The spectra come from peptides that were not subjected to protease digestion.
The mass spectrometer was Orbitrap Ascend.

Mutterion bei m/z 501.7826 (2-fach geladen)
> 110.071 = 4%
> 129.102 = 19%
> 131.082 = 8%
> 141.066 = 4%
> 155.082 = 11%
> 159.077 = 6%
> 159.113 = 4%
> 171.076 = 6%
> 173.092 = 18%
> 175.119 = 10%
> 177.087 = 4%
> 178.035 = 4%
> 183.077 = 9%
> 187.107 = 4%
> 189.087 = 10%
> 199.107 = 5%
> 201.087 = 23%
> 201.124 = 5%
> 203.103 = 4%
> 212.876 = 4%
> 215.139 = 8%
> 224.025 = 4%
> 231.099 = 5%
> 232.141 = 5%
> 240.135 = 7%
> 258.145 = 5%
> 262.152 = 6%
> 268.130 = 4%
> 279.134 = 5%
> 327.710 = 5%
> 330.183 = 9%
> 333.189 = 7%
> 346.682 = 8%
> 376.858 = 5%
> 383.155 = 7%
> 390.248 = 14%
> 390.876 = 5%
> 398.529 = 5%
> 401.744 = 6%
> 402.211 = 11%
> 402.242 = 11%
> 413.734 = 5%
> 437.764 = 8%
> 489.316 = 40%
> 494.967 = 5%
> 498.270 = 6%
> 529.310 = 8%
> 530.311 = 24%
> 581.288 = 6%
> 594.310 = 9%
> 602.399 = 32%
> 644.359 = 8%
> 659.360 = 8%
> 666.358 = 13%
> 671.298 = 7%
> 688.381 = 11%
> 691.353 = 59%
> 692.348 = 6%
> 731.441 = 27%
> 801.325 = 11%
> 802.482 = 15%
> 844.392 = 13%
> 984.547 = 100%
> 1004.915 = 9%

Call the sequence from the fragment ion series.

For precursor m/z 501.7826 and charge 2+: neutral mass 1001.551 Da.

y series, C-terminal residue first, counted from water plus a proton (19.018):
y1 175.119: +156.101 = R
y2 262.152: +87.033 = S
y3 390.248: +128.096 = K
y4 489.316: +99.068 = V
y5 602.399: +113.083 = L/I
y6 731.441: +129.042 = E
y7 802.482: +71.041 = A
From: last y ion; to: whole peptide (MH+); difference: 200.08 = a mass that would fit A + E, or C + P

Putting the steps together: (200.08 Da)AELVKSR. This is not a full sequence. Mass does not tell L from I, so L stands for either.

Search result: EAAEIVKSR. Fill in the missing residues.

200.08 Da is EA, whose residues add up to 200.080.
The whole peptide comes to 1001.551 Da, against 1001.551 measured.

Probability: 99%
Labelled peaks:
a_2	173.092
y_1	175.119
b_2-H2O	183.077
b_2	201.087
y_2	262.152
b_4-H2O	383.155
y_3	390.248
y_7++	401.744
y_4	489.316
y_5	602.399
y_6	731.441
y_7	802.482